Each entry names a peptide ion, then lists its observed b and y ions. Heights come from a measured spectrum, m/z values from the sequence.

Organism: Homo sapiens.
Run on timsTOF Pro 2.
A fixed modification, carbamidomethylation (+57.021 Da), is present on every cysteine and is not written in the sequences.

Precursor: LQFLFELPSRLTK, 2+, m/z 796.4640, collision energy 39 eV
-----
389.22 <592> = b_3
502.30 <558> = b_4
604.38 <472> = y_5
701.43 <1000> = y_6
778.41 <172> = b_6
814.51 <348> = y_7
891.50 <322> = b_7
943.56 <910> = y_8
988.55 <532> = b_8
1090.63 <472> = y_9
1203.71 <219> = y_10
1231.68 <155> = b_10
1350.78 <451> = y_11
1445.82 <137> = b_12
-----

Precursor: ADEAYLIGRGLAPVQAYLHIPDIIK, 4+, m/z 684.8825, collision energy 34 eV
-----
260.20 <581> = y_2
387.15 <448> = b_4
523.77 <661> = b_10^2+
585.36 <1000> = y_5
663.30 <425> = b_6
698.44 <316> = y_6
753.94 <517> = y_13^2+
789.46 <649> = y_14^2+
1310.75 <454> = y_11
-----

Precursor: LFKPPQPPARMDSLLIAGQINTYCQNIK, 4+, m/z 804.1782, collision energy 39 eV
-----
374.24 <516> = y_3
389.25 <267> = b_3
413.20 <349> = y_6^2+
486.31 <357> = b_4
520.75 <89> = y_8^2+
577.29 <578> = y_9^2+
641.32 <477> = y_10^2+
662.33 <302> = y_5
669.83 <446> = y_11^2+
689.87 <213> = b_12^2+
705.35 <391> = y_12^2+
711.42 <190> = b_6
733.38 <314> = b_13^2+
789.93 <322> = b_14^2+
825.39 <360> = y_6
846.47 <345> = b_15^2+
903.01 <360> = b_16^2+
926.44 <50> = y_7
938.53 <368> = b_17^2+
967.04 <562> = b_18^2+
976.56 <604> = b_9
1031.07 <1000> = b_19^2+
1040.48 <496> = y_8
1041.52 <302> = y_18^2+
1087.61 <329> = b_20^2+
1144.63 <198> = b_21^2+
1153.57 <143> = y_9
1338.65 <89> = y_11
1691.93 <186> = b_15
-----

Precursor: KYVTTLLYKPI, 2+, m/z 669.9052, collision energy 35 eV
-----
229.15 <1000> = y_2
292.17 <201> = b_2
357.25 <362> = y_3
391.23 <412> = b_3
492.28 <342> = b_4
520.31 <277> = y_4
593.33 <427> = b_5
633.40 <113> = y_5
706.41 <192> = b_6
746.48 <51> = y_6
819.50 <763> = b_7
847.53 <90> = y_7
948.58 <463> = y_8
982.56 <31> = b_8
1047.64 <223> = y_9
1110.66 <353> = b_9
1210.71 <71> = y_10
-----

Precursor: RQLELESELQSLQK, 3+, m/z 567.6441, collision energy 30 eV
-----
302.18 <339> = y_5^2+
358.72 <286> = y_6^2+
385.21 <369> = b_6^2+
388.26 <243> = y_3
398.25 <342> = b_3
475.29 <309> = y_4
493.25 <555> = b_8^2+
527.29 <877> = b_4
603.35 <120> = y_5
640.38 <1000> = b_5
652.34 <169> = y_11^2+
657.34 <289> = b_11^2+
716.43 <382> = y_6
769.42 <405> = b_6
777.91 <329> = b_13^2+
845.47 <479> = y_7
856.45 <425> = b_7
932.50 <482> = y_8
985.49 <299> = b_8
1061.55 <292> = y_9
1098.58 <30> = b_9
1313.67 <359> = b_11
-----

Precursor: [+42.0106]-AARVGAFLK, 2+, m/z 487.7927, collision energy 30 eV
-----
260.20 <105> = y_2
341.19 <72> = b_3
407.27 <71> = y_3
440.26 <47> = b_4
478.30 <5> = y_4
497.28 <133> = b_5
535.32 <69> = y_5
568.32 <652> = b_6
634.39 <24> = y_6
715.39 <1000> = b_7
790.49 <17> = y_7
828.47 <273> = b_8
861.53 <105> = y_8
-----